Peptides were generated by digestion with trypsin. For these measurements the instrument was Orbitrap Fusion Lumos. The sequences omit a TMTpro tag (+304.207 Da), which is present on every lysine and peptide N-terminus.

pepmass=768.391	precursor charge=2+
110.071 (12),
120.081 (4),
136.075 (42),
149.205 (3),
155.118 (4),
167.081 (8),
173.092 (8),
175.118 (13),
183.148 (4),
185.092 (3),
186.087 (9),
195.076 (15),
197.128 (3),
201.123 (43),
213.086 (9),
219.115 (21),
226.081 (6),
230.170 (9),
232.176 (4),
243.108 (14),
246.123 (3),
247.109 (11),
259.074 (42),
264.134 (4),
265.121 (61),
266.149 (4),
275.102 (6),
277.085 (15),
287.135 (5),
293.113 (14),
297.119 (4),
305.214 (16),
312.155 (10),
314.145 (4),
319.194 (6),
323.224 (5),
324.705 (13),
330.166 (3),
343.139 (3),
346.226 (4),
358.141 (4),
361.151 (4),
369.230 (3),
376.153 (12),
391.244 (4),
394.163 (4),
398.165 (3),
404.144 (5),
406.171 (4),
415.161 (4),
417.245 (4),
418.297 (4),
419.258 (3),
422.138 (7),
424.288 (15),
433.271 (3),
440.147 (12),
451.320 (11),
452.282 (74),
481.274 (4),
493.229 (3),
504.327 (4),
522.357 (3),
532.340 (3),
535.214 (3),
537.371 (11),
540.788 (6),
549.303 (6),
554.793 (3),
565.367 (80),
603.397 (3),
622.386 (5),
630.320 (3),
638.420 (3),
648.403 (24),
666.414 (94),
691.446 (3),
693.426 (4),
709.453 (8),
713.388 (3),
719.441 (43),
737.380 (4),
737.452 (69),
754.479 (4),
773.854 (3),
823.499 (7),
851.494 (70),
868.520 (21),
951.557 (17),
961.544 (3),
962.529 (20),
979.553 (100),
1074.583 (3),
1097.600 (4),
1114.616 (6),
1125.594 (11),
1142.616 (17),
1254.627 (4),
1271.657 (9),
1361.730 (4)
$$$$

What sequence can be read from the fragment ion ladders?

The precursor's neutral mass is 1534.767 Da, given m/z 768.391 and charge 2+.

b fragments, read from the N-terminus, starting with one proton (1.007):
b1 452.282: +451.275 = F with the terminal +304.21
b2 565.367: +113.085 = L/I
b3 666.414: +101.047 = T
b4 737.452: +71.038 = A
b5 851.494: +114.042 = N
b6 979.553: +128.059 = Q
b7 1142.616: +163.063 = Y
b8 1271.657: +129.041 = E
From the last b ion to the whole peptide (MH+, less water): 246.11 = a gap that may be M(+15.99) + V (this step gives no order)

These singly charged ions give only part of the sequence: FLTANQYE[246.11]. Mass does not tell L from I, so L stands for either.

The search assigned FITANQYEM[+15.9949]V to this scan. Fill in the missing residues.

M[+15.9949]V weighs 246.104, for the gap of 246.11.
Peptide mass: 1534.766 Da (calculated).

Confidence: firm
Fragment ions:
b6+: 979.553
b3+: 666.414
b2+: 565.367
b1+: 452.282
b5+: 851.494
b4+: 737.452
y2+: 265.121
b4-H2O+: 719.441
y2-CH4SO+: 201.123
internal EM[+15.9949]-H2O: 259.074
imm. Y: 136.075
b3-H2O+: 648.403
b6-NH3+: 962.529
a6+: 951.557
b7+: 1142.616
tag ion: 305.214
a1+: 424.288
internal EM[+15.9949]: 277.085
internal NQ: 243.108
internal YE: 293.113
y3-H2O+: 376.153
internal YEM[+15.9949]: 440.147
y2-H2O+: 247.109
a2+: 537.371
b7-NH3+: 1125.594
internal AN: 186.087
b8+: 1271.657
internal TA: 173.092
a4+: 709.453
a5+: 823.499
internal YEM[+15.9949]-H2O: 422.138
a7+: 1114.616
internal YE-H2O: 275.102
internal TAN: 287.135
internal ANQ: 314.145
y3+: 394.163
internal NQY: 406.171
b8-NH3+: 1254.627
imm. F: 120.081
internal NQYE: 535.214
a3+: 638.420
y4-CH4SO+: 493.229
b6-H2O+: 961.544
y3-CH4SO+: 330.166